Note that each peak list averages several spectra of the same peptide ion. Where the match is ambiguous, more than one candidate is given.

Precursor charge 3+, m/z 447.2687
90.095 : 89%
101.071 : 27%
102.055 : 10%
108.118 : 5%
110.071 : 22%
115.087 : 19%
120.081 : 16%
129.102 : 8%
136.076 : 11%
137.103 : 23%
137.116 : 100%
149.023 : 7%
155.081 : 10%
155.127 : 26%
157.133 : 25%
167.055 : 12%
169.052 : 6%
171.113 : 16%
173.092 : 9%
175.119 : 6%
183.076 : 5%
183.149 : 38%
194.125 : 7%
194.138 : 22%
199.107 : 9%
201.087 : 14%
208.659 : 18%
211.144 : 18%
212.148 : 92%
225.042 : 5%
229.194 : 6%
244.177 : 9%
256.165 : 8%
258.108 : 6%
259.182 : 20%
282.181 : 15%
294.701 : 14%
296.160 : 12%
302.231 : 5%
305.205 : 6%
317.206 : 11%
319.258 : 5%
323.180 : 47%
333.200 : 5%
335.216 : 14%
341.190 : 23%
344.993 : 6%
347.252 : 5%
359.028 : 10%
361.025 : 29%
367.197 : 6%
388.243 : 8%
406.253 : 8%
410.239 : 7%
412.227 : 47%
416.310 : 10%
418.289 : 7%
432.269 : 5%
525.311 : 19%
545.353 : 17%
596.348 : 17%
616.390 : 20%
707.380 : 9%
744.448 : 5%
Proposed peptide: TPK[Label:13C(6)15N(2)]PIAQALAEGK[Label:13C(6)15N(2)] [almost certain]
Formula: C47[13C]12H102N12[15N]4O18
Explained intensity: 52%
Backbone bonds with an ion: 11 of 12
Protein: DNA-binding protein StpA (stpA, P0ACG1)
Protein's organism: Escherichia coli
Ions assigned: y1 +K[Label:13C(6)15N(2)] at 155.13, y2 +G at 212.15, y3 +E at 341.19, y4 +A at 412.23, y5 +L at 525.31, y6 +A at 596.35, b2 +TP at 199.11, b3 +K[Label:13C(6)15N(2)] at 335.22, b4 +P at 432.27, b5 +I at 545.35, b6 +A at 616.39, b7 +Q at 744.45, y1-H2O at 137.12, y2-H2O at 194.14, y3-H2O at 323.18, y7-NH3 at 707.38, b3-H2O at 317.21, a2 at 171.11, int(ALA) at 256.17, int(AEG) at 258.11, int(PIA) at 282.18, int(K[Label:13C(6)15N(2)]PI) at 347.25, int(PIAQ) at 410.24, int(K[Label:13C(6)15N(2)]PIA) at 418.29, imm. Q at 101.07, imm. E at 102.06

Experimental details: This sample is of Escherichia coli origin. Spectra were acquired by HCD fragmentation.